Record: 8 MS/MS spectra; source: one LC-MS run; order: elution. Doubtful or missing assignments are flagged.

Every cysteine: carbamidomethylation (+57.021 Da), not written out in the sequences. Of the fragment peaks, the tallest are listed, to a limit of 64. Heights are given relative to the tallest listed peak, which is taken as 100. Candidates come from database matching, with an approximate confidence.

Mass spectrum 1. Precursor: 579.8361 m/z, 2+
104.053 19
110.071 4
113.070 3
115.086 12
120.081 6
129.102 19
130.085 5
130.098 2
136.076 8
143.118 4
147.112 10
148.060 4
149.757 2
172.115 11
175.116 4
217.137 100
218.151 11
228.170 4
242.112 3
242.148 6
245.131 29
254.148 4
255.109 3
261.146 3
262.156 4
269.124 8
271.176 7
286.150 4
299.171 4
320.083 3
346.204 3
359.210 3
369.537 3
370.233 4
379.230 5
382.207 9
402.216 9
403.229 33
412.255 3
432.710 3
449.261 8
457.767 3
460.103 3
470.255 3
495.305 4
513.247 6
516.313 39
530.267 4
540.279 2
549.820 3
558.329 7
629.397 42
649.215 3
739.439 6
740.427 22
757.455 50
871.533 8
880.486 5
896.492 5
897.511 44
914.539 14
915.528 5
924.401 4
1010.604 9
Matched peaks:
y1+ +K 147.112
y2+ +A 218.151
y3+ +Q 346.204
y4+ +G 403.229
y5+ +I 516.313
y6+ +I 629.397
y7+ +Q 757.455
y7++ 379.230
y8+ +R[+0.9840] 914.539
b2+ +ML 245.131
b3+ +R[+0.9840] 402.216
y1-H2O+ 129.102
y1-NH3+ 130.085
y7-NH3+ 740.427
y8-NH3+ 897.511
y8-NH3++ 449.261
y9-NH3+ 1010.604
b4-NH3+ 513.247
a2+ 217.137
internal-QI 242.148
internal-LR[+0.9840] 271.176
internal-R[+0.9840]Q 286.150
internal-IGQ 299.171
internal-QIIG 412.255
imm M 104.053
Peptide matches:
- MLR[+0.9840]QIIGQAK | almost certain, 99%

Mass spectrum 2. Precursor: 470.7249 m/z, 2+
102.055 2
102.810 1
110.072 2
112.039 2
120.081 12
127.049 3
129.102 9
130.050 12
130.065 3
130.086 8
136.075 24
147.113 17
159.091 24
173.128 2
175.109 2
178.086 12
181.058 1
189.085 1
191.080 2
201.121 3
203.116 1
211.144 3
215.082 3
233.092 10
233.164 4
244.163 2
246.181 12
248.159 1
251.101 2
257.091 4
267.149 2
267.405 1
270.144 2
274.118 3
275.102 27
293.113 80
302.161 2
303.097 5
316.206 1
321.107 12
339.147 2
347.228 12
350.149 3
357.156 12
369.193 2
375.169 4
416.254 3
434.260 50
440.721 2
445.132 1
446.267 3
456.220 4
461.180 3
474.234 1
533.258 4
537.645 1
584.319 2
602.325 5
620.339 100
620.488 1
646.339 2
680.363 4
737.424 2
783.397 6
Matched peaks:
y1+ +K 147.113
y2+ +V 246.181
y3+ +T 347.228
y4+ +S 434.260
y5+ +W 620.339
y6+ +Y 783.397
b2+ +[+42.0106]-DY 321.107
y1-H2O+ 129.102
y1-NH3+ 130.086
y4-H2O+ 416.254
y5-H2O+ 602.325
y5-NH3++ 302.161
b2-H2O+ 303.097
a1+ 130.050
a2+ 293.113
internal-TV-CO 173.128
internal-ST 189.085
internal-TV 201.121
internal-WS 274.118
internal-YW 350.149
internal-WSTV 474.234
imm Y 136.075
imm W 159.091
Peptide matches:
- [+42.0106]-DYWSTVK | almost certain, 99%

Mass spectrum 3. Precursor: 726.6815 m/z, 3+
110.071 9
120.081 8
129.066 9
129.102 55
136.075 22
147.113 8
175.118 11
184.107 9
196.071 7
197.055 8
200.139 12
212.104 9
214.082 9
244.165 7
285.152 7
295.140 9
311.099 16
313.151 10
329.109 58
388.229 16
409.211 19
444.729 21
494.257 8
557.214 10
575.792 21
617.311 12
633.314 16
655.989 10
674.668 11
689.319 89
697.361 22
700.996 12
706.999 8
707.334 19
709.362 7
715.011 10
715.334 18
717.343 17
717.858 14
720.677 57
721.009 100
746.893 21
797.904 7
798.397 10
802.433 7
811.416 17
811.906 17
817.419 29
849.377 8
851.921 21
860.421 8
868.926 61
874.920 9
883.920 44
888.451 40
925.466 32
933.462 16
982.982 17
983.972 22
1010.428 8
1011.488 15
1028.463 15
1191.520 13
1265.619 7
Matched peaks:
y1+ +R 175.118
y3+ +VN 388.229
y6+ +GED 689.319
y7+ +K 817.419
y7++ 409.211
y8+ +A 888.451
y8++ 444.729
y9++ +V 494.257
y10++ +Y 575.792
y11+ +D 1265.619
y11++ 633.314
y12++ +K 697.361
y13++ +V 746.893
y14++ +E 811.416
y15++ +D 868.926
y16++ +L 925.466
y16+++ 617.311
y17++ +D 982.982
y18++ +G 1011.488
y18+++ 674.668
b2+ +[+42.0106]-NG 214.082
b3+ +D 329.109
b5+ +LD 557.214
b9+ 1028.463
b10+ +Y 1191.520
y15-NH3++ 860.421
b2-H2O+ 196.071
b2-NH3+ 197.055
b3-H2O+ 311.099
b9-H2O+ 1010.428
a1+ 129.066
parent-H2O+++ 720.677
parent-NH3+++ 721.009
internal-AK 200.139
imm Y 136.075
Peptide matches:
- [+42.0106]-NGDLDEVKDYVAKGEDVNR | almost certain, 99%

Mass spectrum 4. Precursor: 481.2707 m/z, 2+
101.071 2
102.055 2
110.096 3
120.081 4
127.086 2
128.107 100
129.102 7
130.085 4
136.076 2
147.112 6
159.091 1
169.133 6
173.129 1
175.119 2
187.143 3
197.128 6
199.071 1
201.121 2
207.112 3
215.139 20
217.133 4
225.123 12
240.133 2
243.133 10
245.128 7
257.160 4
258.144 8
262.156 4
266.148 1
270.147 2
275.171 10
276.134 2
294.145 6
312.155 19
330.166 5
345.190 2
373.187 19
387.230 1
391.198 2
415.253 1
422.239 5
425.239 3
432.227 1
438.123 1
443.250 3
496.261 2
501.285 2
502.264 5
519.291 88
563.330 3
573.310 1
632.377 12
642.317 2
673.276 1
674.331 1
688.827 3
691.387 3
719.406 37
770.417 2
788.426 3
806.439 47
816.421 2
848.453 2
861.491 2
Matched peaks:
y1+ +K 147.112
y2+ +Q 275.171
y3+ +F 422.239
y4+ +P 519.291
y5+ +L 632.377
y6+ +S 719.406
y7+ +S 806.439
b2+ +[+42.0106]-LS 243.133
b3+ +S 330.166
b4+ +L 443.250
y1-H2O+ 129.102
y1-NH3+ 130.085
y2-H2O+ 257.160
y2-NH3+ 258.144
y4-H2O+ 501.285
y4-NH3+ 502.264
y7-H2O+ 788.426
b2-H2O+ 225.123
b3-H2O+ 312.155
b4-H2O+ 425.239
a1+ 128.107
a2+ 215.139
a4+ 415.253
internal-SL-CO 173.129
internal-SL 201.121
internal-PF-CO 217.133
internal-PF 245.128
internal-FQ 276.134
internal-PFQ 373.187
imm Q 101.071
imm F 120.081
Peptide matches:
- [+42.0106]-LSSLPFQK | almost certain, 99%

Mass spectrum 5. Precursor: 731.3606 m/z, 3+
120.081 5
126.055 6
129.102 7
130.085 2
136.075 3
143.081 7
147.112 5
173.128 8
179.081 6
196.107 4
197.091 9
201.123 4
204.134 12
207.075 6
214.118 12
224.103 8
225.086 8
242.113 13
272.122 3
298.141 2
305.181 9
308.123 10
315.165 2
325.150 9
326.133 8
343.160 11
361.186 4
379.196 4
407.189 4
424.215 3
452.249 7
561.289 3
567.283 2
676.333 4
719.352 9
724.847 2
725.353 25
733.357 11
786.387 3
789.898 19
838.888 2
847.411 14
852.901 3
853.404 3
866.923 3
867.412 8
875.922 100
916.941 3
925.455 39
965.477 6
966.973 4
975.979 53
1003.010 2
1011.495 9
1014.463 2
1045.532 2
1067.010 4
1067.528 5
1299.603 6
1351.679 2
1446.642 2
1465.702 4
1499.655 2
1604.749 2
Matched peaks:
y1+ +K 147.112
y2+ +G 204.134
y3+ +T 305.181
y4+ +F 452.249
y9+ 965.477
y10++ +R 561.289
y12++ +TE 676.333
y13+ +N 1465.702
y13++ 733.357
y14++ +I 789.898
y15++ +D 847.411
y16++ +G 875.922
y17++ +V 925.455
y18++ +T 975.979
y19++ +A 1011.495
b2+ +[+42.0106]-QA 242.113
b3+ +T 343.160
y1-H2O+ 129.102
y1-NH3+ 130.085
y13-NH3++ 724.847
y16-H2O++ 866.923
y16-NH3++ 867.412
y17-NH3++ 916.941
y18-H2O++ 966.973
b2-H2O+ 224.103
b2-NH3+ 225.086
b3-H2O+ 325.150
b3-NH3+ 326.133
b4-H2O+ 424.215
a1+ 143.081
a2+ 214.118
a3+ 315.165
parent-H2O+++ 725.353
internal-TV-CO 173.128
internal-TV 201.123
internal-VGD 272.122
imm F 120.081
Peptide matches:
- [+42.0106]-QATVGDINTERPGMLDFTGK | almost certain, 99%

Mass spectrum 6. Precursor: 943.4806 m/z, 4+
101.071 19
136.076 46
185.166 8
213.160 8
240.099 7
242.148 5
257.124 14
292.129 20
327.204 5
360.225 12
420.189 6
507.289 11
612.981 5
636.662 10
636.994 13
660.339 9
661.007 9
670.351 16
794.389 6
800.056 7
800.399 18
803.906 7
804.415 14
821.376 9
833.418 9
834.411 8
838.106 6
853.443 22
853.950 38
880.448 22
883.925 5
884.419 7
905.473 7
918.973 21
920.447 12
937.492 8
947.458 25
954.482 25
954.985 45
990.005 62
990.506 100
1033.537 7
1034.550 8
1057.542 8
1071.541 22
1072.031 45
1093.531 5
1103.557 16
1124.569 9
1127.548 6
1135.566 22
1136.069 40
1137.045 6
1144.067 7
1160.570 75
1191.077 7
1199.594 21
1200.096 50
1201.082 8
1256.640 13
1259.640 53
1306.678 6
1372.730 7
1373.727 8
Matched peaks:
y3+ +NVK 360.225
y4+ +F 507.289
y5+ +Y 670.351
y6+ +Y 833.418
y7+ +N 947.458
y9+ +GV 1103.557
y10+ +G 1160.570
y11+ +V 1259.640
y12+ +I 1372.730
y24++ 1373.727
b2+ +VI 213.160
b3+ +N 327.204
b13++ 804.415
b14++ +V 853.950
b16++ +MA 954.985
b16+++ 636.994
b17++ +A 990.506
b18++ +Y 1072.031
b19++ +Q 1136.069
b20++ +Q 1200.096
b20+++ 800.399
b21++ +I 1256.640
b21+++ 838.106
b19-NH3++ 1127.548
b20-H2O++ 1191.077
a2+ 185.166
internal-QQ 257.124
internal-YQ 292.129
internal-YQQ 420.189
imm Q 101.071
imm Y 136.076
Peptide matches:
- VINKDEYYSRPLQ[+0.9840]VMAAYQQIVGGVNYYFNVK | less likely, 35%
- VINKDEYYSRPLQVMAAYQ[+0.9840]QIVGGVNYYFNVK | less likely, 25%
- VINKDEYYSRPLQVMAAYQQ[+0.9840]IVGGVNYYFNVK | less likely, 15%
- VIN[+0.9840]KDEYYSRPLQVMAAYQQIVGGVNYYFNVK | less likely, 10%

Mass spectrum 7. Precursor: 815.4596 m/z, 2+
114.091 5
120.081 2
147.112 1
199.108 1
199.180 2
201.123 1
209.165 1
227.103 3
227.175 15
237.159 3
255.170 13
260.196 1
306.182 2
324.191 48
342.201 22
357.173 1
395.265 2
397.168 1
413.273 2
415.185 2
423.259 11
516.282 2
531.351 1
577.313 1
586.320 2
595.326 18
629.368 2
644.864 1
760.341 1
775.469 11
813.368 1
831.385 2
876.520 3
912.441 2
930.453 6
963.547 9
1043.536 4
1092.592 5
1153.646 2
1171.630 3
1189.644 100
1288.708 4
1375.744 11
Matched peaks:
y1+ +K 147.112
y2+ +L 260.196
y5+ +TAV 531.351
y7+ +PF 775.469
y8+ +T 876.520
y9+ +S 963.547
y10+ +E 1092.592
y11+ +P 1189.644
y11++ 595.326
y12+ +V 1288.708
y12++ 644.864
y13+ +S 1375.744
b2+ +[+42.0106]-VL 255.170
b3+ +S 342.201
y4-NH3+ 413.273
y11-H2O+ 1171.630
y11-H2O++ 586.320
b2-H2O+ 237.159
b3-H2O+ 324.191
b4-H2O+ 423.259
a1+ 114.091
a2+ 227.175
internal-TP 199.108
internal-LS 201.123
internal-PE 227.103
internal-PEST 415.185
internal-PFTAV 516.282
internal-PFTAVL 629.368
imm F 120.081
Peptide matches:
- [+42.0106]-VLSVPESTPFTAVLK | almost certain, 99%

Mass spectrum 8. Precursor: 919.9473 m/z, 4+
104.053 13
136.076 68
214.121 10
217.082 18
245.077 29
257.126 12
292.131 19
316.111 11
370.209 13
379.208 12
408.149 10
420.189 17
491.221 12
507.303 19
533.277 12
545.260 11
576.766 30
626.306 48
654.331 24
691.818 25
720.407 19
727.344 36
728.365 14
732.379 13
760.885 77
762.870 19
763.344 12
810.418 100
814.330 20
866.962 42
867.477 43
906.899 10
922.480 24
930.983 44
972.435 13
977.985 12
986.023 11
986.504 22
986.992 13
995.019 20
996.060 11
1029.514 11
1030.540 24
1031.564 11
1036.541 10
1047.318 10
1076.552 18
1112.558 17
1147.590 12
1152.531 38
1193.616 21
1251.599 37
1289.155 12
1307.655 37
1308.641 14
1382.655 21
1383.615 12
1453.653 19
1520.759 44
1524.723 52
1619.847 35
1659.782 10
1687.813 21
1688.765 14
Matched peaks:
y3+ +FGR 379.208
y4+ +K 507.303
y6+ +NV 720.407
y7+ +F 867.477
y8+ +Y 1030.540
y9+ +Y 1193.616
y10+ +N 1307.655
y10++ 654.331
y12++ +GV 732.379
y13+ +G 1520.759
y13++ 760.885
y14+ +V 1619.847
y14++ 810.418
y15++ +I 866.962
y16++ +Q 930.983
y17++ +Q 995.019
y18++ +Y 1076.552
y20++ +AA 1147.590
y24+++ 922.480
b2+ +DE 245.077
b6+ 814.330
b9+ +PLQ 1152.531
b9++ 576.766
b10+ +V 1251.599
b10++ 626.306
b11+ +M 1382.655
b11++ 691.818
b12+ +A 1453.653
b12++ 727.344
b13+ +A 1524.723
b13++ 762.870
b16++ +YQQ 972.435
y17-NH3++ 986.504
a2+ 217.082
internal-QQ 257.126
internal-YQ 292.131
internal-QQI 370.209
internal-YQQ 420.189
internal-AYQQ 491.221
imm M 104.053
imm Y 136.076
Peptide matches:
- DEYYSRPLQVMAAYQQIVGGVNYYFNVKFGR via the M+1 peak | highly likely, 90%

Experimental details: The sample under study is from Homo sapiens. The enzyme used for digestion was trypsin. The fragmentation method was HCD.